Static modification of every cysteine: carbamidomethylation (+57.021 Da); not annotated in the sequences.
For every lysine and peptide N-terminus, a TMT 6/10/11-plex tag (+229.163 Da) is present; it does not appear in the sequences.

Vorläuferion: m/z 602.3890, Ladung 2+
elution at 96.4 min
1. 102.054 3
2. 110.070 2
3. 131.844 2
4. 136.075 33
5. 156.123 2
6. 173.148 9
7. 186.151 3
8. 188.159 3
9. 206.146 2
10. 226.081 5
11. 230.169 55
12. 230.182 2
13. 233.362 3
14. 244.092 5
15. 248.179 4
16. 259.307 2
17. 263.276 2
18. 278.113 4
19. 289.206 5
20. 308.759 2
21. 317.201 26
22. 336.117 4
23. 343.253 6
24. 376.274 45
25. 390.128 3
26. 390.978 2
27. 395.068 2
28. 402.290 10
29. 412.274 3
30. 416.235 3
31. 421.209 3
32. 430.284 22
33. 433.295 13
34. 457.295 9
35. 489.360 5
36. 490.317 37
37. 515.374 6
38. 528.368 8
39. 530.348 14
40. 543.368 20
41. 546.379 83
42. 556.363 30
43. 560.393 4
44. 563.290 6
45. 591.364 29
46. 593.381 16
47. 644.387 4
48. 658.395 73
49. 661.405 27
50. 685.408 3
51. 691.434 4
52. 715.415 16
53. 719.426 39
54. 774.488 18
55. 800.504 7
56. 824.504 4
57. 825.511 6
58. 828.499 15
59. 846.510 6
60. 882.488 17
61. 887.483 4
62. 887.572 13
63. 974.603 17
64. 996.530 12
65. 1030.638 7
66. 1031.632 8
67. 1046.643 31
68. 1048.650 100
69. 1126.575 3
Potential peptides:
* SLIDGIK, 80%
* SILDGLK, 15%
Leucine and isoleucine cannot be told apart here.
Identified fragments for the first candidate: 230.17 -> cleaved tag, 289.21 -> a1, 317.20 -> b1, 376.27 -> y1, 402.29 -> a2, 412.27 -> b2-18, 430.28 -> b2, 489.36 -> y2, 515.37 -> a3, 528.37 -> y3-18, 543.37 -> b3, 546.38 -> y3, 593.38 -> precursor-18^2, 658.40 -> b4, 661.41 -> y4, 715.42 -> b5, 774.49 -> y5, 800.50 -> a6, 828.50 -> b6, 887.57 -> y6

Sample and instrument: Sample from Felis catus. The sample: material: kidney cortex. Digestion was done with trypsin. Acquisition was done on Orbitrap Fusion Lumos.